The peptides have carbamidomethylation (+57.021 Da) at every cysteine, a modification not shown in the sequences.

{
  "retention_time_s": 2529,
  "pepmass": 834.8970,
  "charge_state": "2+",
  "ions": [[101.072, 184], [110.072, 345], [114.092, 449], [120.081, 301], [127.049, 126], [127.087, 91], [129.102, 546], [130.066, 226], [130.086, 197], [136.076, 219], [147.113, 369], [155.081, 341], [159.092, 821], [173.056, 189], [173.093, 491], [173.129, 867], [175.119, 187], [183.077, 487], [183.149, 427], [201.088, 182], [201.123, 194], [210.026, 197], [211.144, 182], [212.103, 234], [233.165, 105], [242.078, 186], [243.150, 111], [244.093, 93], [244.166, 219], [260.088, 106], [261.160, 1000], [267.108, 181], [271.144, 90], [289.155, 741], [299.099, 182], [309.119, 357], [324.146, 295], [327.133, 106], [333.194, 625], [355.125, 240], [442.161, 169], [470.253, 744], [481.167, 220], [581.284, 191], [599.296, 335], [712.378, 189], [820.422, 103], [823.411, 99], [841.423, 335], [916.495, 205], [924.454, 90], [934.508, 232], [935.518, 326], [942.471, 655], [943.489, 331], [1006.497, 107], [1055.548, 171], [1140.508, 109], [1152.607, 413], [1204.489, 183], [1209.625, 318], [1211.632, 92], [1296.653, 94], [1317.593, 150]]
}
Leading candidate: EAGDSGPLTELEHWK [99%]
PTMs: none
Molecular formula: C73H109N19O26
Calculated monoisotopic mass: 1667.7791 Da
Explained intensity: 56%
Protein match: Dynein axonemal heavy chain 8 (DNAH8, Q96JB1)
Protein positions: 166-180
Order taken from the database: E1-A2, G3-D4
Fragment ions: {"147.113": "y(1)", "333.194": "y(2)", "470.253": "y(3)", "599.296": "y(4)", "712.378": "y(5)", "841.423": "y(6)", "942.471": "y(7)", "1055.548": "y(8)", "1152.607": "y(9)", "1209.625": "y(10)", "1296.653": "y(11)", "201.088": "b(2)", "129.102": "y(1)-H2O", "130.086": "y(1)-NH3", "581.284": "y(4)-H2O", "823.411": "y(6)-H2O", "924.454": "y(7)-H2O", "183.077": "b(2)-H2O", "355.125": "b(4)-H2O", "442.161": "b(5)-H2O", "173.093": "a(2)", "127.087": "internal GP-CO", "155.081": "internal GP", "173.056": "internal GD", "183.149": "internal PL-CO", "211.144": "internal PL", "242.078": "internal GDS-H2O", "244.093": "internal AGD", "260.088": "internal GDS", "267.108": "internal EH", "324.146": "internal HW", "110.072": "Imm-H", "159.092": "Imm-W"}

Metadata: Source organism: Homo sapiens. Sample details: material: ejaculated spermatozoa. The proteins were cleaved with trypsin. Ions fragmented via HCD.